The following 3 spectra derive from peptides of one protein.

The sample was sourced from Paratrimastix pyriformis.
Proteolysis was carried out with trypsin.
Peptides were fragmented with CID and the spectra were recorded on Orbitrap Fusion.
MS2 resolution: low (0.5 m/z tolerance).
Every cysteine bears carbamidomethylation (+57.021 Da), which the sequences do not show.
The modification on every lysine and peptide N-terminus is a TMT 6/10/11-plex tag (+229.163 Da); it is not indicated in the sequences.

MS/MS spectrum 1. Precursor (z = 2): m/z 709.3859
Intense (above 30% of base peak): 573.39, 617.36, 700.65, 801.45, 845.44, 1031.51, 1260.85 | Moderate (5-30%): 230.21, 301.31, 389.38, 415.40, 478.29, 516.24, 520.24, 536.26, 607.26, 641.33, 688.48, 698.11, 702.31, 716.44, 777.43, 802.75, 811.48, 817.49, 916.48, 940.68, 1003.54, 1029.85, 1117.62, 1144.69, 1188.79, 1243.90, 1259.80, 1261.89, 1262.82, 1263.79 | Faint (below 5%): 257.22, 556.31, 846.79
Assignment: ANSDVEWIVR
Confidence: 99%
Alternative assignments: none
Peaks accounted for: y2-NH3 257.22 | b1 301.31 | b2 415.40 | y4-NH3 556.31 | y4 573.39 | b4 617.36 | a5 688.48 | prec-H2O 2+ 700.65 | y5 702.31 | b5 716.44 | y6 801.45 | a6 817.49 | b6 845.44 | y7 916.48 | y8 1003.54 | b7 1031.51 | y9 1117.62 | b8 1144.69 | b9 1243.90

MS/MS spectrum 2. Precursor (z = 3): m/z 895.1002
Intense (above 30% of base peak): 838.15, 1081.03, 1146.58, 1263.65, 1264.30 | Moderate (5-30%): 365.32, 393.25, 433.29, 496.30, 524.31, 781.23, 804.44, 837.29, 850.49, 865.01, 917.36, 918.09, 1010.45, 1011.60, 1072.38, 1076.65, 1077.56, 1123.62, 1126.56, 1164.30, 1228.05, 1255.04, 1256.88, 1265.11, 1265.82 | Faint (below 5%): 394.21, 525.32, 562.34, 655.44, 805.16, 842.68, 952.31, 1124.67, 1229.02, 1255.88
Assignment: YMPCNDLWAARPECQEGK
Confidence: 99%
Alternative assignments: none
Peaks accounted for: a1 365.32 | b1 393.25 | b1 iso1 394.21 | y2 433.29 | a2 496.30 | b2 524.31 | b2 iso1 525.32 | y3 562.34 | b11 2+ 804.44 | y12 2+ 837.29 | y5 850.49 | b13 2+ 917.36 | b6 1010.45 | b6 iso1 1011.60 | y7 1076.65 | y7 iso1 1077.56 | b7 1123.62 | b7 iso1 1124.67

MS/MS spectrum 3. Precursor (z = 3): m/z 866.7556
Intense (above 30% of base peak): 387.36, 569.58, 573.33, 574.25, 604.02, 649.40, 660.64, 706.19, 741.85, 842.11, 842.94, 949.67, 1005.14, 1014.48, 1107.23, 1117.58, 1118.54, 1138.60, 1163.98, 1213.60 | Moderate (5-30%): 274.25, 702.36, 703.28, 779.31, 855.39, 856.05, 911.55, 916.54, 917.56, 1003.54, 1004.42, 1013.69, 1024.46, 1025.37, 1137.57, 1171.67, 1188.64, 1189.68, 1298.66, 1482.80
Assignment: AEAYDMNLCLANSDVEWIVR
Confidence: 99%
Alternative assignments: none
Peaks accounted for: y2 274.25 | y3 387.36 | y4 573.33 | y4 iso1 574.25 | b9 2+ 649.40 | y5 702.36 | b10 2+ 706.19 | b11 2+ 741.85 | b5 779.31 | b13 2+ 842.11 | y7 916.54 | y8 1003.54 | y8 iso1 1004.42 | b16 2+ 1013.69 | b7 1024.46 | b7 iso1 1025.37 | y9 1117.58 | b8 1137.57 | y10-NH3 1171.67 | y10 1188.64

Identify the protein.
Hect e3 ubiquitin (PAPYR_5914, A0ABQ8UIW6).

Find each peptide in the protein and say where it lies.
YMPCNDLWAARPECQEGK (255-272), AEAYDMNLCLANSDVEWIVR (422-441), ANSDVEWIVR (432-441).

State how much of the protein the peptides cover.
A total of 38 of 592 residues (6%).